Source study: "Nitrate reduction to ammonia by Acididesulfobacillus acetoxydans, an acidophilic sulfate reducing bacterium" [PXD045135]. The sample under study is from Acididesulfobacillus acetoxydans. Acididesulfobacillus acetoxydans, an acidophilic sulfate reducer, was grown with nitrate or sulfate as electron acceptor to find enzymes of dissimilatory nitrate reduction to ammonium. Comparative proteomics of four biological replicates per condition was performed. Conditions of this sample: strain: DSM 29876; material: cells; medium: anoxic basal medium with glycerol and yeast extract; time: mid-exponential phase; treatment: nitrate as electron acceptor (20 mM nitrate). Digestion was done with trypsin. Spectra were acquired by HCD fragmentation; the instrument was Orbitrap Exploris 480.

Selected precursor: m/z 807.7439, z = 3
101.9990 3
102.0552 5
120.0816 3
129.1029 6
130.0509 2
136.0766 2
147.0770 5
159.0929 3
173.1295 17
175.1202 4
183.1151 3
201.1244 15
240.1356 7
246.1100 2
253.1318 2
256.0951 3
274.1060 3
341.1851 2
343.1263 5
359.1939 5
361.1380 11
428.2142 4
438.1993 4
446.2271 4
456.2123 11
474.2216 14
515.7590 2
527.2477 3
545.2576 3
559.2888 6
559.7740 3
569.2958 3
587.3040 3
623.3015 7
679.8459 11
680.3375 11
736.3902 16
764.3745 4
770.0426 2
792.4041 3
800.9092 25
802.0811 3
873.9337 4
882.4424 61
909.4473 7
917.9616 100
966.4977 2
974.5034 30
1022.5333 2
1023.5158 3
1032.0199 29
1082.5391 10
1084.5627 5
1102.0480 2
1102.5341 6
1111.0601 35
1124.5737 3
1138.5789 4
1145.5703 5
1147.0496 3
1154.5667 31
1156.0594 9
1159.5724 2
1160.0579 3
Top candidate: LSGTDIAYELLQSHGRPMNYR
Confidence: 0.99
Could also be: none close
Mods: none
Precursor mass error: +7.9 ppm
Matched intensity: 83%
Bonds covered: 13 of 20
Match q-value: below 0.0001
Protein: RNAP delta factor (DEACI_0385, A0A8S0W1R3)
Order not shown by the fragments: Q12-S13, H14-Y20
Explained peaks:
m/z 175.1202: y1
m/z 515.7590: y8^2+
m/z 623.3015: y10^2+
m/z 679.8459: y11^2+
m/z 736.3902: y12^2+
m/z 800.9092: y13^2+
m/z 882.4424: y14^2+
m/z 917.9616: y15^2+
m/z 974.5034: y16^2+
m/z 1032.0199: y17^2+
m/z 1082.5391: y18^2+
m/z 1111.0601: y19^2+
m/z 1154.5667: y20^2+
m/z 770.0426: y20^3+
m/z 201.1244: b2
m/z 359.1939: b4
m/z 474.2216: b5
m/z 587.3040: b6
m/z 792.4041: y13-NH3^2+
m/z 873.9337: y14-NH3^2+
m/z 909.4473: y15-NH3^2+
m/z 1023.5158: y17-NH3^2+
m/z 1102.0480: y19-H2O^2+
m/z 1102.5341: y19-NH3^2+
m/z 1145.5703: y20-H2O^2+
m/z 183.1151: b2-H2O
m/z 240.1356: b3-H2O
m/z 341.1851: b4-H2O
m/z 456.2123: b5-H2O
m/z 569.2958: b6-H2O
m/z 173.1295: a2
m/z 446.2271: a5
m/z 246.1100: int SGT
m/z 256.0951: int GTD-H2O
m/z 274.1060: int GTD
m/z 361.1380: int SGTD
m/z 102.0552: immonium E
m/z 136.0766: immonium Y